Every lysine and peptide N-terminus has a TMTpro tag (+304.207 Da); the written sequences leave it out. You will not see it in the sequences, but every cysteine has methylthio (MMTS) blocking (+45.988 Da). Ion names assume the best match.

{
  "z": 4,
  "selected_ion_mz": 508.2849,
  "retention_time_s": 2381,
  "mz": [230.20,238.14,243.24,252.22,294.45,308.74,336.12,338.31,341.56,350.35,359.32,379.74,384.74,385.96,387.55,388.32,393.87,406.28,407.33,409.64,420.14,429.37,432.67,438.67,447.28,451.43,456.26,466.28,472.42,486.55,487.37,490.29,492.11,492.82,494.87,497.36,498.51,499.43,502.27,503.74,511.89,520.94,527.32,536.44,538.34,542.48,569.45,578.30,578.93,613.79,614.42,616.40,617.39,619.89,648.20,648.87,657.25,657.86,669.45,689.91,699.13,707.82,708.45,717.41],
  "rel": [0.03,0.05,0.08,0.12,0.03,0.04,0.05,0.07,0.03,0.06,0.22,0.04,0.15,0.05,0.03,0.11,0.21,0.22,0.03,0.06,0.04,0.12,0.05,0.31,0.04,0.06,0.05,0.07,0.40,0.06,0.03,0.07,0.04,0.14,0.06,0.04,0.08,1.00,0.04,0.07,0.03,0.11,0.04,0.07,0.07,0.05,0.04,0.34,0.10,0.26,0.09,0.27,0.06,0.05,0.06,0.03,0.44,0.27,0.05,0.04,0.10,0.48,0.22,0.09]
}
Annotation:
* 451.43 = y1
* 538.34 = y2
* 520.94 = y6^2
* 578.30 = y7^2
* 613.79 = y8^2
* 657.25 = y9^2
* 707.82 = y10^2
* 472.42 = y10^3
* 406.28 = b1
* 616.40 = b3
* 717.41 = b4
* 429.37 = b6-H2O^2
* 438.67 = b6^2 or y9^3
* 407.33 = b1 isotope
* 617.39 = b3 isotope
Match: TPLTSADEHVHSK
Confidence: 99%
Runners-up: none close
Modifications: only the fixed ones; Elemental formula: C76[13C]14H146N20[15N]4O28; Calculated monoisotopic mass: 2029.1089 Da; Bonds covered: 8 of 12; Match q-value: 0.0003

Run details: The sample analysed here came from Homo sapiens. Streptavidin pull-down of biotinylated proteins, on-bead LysC/trypsin digestion, TMTpro 16-plex labelling, high-pH reversed-phase fractionation into 5 fractions; nanoLC C18 on Orbitrap Fusion Lumos, SPS-MS3 reporter quantitation. The digesting enzyme was trypsin. Instrument = Orbitrap Fusion Lumos; fragmentation = CID. Expect fragment mass errors of up to 0.5 m/z.